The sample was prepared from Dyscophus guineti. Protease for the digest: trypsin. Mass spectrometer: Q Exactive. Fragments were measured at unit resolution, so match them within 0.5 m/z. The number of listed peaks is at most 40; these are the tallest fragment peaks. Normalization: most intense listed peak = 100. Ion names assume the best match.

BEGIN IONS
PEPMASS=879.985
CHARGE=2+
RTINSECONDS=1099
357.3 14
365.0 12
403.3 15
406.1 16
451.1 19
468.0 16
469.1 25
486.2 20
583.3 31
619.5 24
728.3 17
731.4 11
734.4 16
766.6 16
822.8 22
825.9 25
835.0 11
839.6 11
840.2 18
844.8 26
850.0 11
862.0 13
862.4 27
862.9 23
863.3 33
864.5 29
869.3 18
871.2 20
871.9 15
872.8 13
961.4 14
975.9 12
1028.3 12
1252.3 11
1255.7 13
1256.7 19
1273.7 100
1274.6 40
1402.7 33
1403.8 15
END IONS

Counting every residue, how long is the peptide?
It has 16 residues.

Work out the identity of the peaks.
y4 (406.1), y7 (731.4), y9 (961.4), y12 (1273.7), y13 (1402.7), y15 2+ (822.8), b3 (357.3), b4 (486.2), b5 (583.3), b9 (1028.3), y12-H2O (1255.7), y12-NH3 (1256.7), b4-H2O (468.0), b4-NH3 (469.1), parent-H2O 2+ (871.2), y12 iso1 (1274.6), y13 iso1 (1403.8)

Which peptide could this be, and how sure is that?
NNKEPSKTELLVTGTK
Conf.: 99%

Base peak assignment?
Peak at m/z 1273.7, assigned y12: the last 12 residues (PSKTELLVTGTK), charge 1+.

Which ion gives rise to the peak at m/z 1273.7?
The ion y12 accounts for m/z 1273.7: the last 12 residues (PSKTELLVTGTK), charge 1+.

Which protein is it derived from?
PRIT domain-containing protein (A0AAU7BBB6), residues 114 to 129.